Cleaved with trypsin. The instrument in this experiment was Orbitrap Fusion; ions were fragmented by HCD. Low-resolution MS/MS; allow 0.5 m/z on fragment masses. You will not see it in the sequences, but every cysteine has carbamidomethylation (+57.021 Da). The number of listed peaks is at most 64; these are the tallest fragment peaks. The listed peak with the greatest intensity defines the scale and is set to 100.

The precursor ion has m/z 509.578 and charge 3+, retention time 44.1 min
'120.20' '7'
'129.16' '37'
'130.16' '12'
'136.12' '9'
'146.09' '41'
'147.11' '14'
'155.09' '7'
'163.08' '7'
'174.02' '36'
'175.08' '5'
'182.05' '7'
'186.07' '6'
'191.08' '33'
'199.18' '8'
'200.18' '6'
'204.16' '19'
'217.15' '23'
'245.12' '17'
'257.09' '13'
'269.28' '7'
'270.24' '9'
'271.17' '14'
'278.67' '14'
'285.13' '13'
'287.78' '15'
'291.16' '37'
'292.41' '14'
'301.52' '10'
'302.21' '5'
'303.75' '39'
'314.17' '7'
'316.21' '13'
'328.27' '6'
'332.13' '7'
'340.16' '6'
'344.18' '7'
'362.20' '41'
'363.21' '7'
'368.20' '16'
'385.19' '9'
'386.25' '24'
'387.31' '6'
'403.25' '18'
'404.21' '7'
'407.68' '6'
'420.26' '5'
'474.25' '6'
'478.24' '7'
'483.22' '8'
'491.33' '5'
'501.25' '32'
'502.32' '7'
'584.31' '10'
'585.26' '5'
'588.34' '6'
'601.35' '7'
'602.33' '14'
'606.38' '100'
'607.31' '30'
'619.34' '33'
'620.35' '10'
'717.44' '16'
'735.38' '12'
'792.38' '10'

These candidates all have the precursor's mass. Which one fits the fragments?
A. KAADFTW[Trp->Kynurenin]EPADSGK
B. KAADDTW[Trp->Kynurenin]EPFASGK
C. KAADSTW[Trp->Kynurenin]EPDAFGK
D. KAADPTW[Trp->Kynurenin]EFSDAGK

Final answer: B, KAADDTW[Trp->Kynurenin]EPFASGK. Matched fragment ions of the b and y series: 9 for A, 18 for B, 9 for C and 10 for D.

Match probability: 0.90
What each peak is: 606.38 -> y6 | 362.20 -> y4 | 146.09 -> y3(2+) | 303.75 -> y6(2+) | 291.16 -> y3 | 129.16 -> y1-18 | 501.25 -> b5 | 607.31 -> y6 iso1 | 386.25 -> b4 | 204.16 -> y2 | 368.20 -> y7(2+) or b4-18 | 602.33 -> b6 | 271.17 -> b3 | 147.11 -> y1 | 735.38 -> y7 | 792.38 -> b7 | 584.31 -> b6-18 | 136.12 -> b3(2+) | 483.22 -> b5-18 | 502.32 -> b5 iso1 | 344.18 -> y4-18 | 363.21 -> y4 iso1 | 120.20 -> immonium F | 588.34 -> y6-18 | 387.31 -> b4 iso1 | 491.33 -> y5-18